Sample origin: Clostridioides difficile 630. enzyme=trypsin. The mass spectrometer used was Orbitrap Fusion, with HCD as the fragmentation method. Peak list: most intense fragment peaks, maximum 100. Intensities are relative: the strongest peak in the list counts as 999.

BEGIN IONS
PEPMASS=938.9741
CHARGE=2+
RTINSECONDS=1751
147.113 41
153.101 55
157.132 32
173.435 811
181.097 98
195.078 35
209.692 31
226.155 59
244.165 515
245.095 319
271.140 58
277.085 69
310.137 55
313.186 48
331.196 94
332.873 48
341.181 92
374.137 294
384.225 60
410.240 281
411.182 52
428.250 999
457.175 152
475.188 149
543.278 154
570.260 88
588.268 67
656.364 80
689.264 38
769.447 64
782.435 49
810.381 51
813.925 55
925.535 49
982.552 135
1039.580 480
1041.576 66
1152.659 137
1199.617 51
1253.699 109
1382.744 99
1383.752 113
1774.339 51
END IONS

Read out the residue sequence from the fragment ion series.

The precursor's neutral mass is 1875.934 Da, given m/z 938.9741 and charge 2+.

The y series is read from the C-terminus and starts from water plus a proton (19.018):
y1 147.113: +128.095 = K
y2 244.165: +97.052 = P
y3 331.196: +87.031 = S
y4 428.250: +97.054 = P
y5 543.278: +115.028 = D
y6 656.364: +113.086 = L/I
y7 769.447: +113.083 = L/I
y 925.535: +156.088 = a gap that may be R, or G + V (this step gives no order)
y 982.552: +57.017 = G
y 1039.580: +57.028 = G
y 1152.659: +113.079 = L/I
y 1253.699: +101.040 = T
y 1382.744: +129.045 = E
How far from the last y ion to MH+? 494.20 = unidentified residues

Together the steps give <gap 494.20>ETLGG<gap 156.088>LLDPSPK, with each open stretch written as its mass. Mass does not tell L from I, so L stands for either.

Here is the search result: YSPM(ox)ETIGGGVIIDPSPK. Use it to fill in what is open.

Gap 494.20 -> YSPM(ox) (494.184)
Gap 156.088 -> GV (156.090)
The whole peptide comes to 1875.929 Da, against 1875.934 measured.

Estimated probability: 0.99
Fragment annotation: {"147.113": "y1", "244.165": "y2", "331.196": "y3", "428.250": "y4", "543.278": "y5", "656.364": "y6", "769.447": "y7", "925.535": "y9", "982.552": "y10", "1039.580": "y11", "1152.659": "y12", "1253.699": "y13", "1382.744": "y14", "813.925": "y16²⁺", "226.155": "y2-H2O", "313.186": "y3-H2O", "410.240": "y4-H2O", "245.095": "int. PM(ox)", "271.140": "int. GGGV", "277.085": "int. M(ox)E", "374.137": "int. PM(ox)E", "475.188": "int. PM(ox)ET", "588.268": "int. PM(ox)ETI", "1383.752": "y14 isotope"}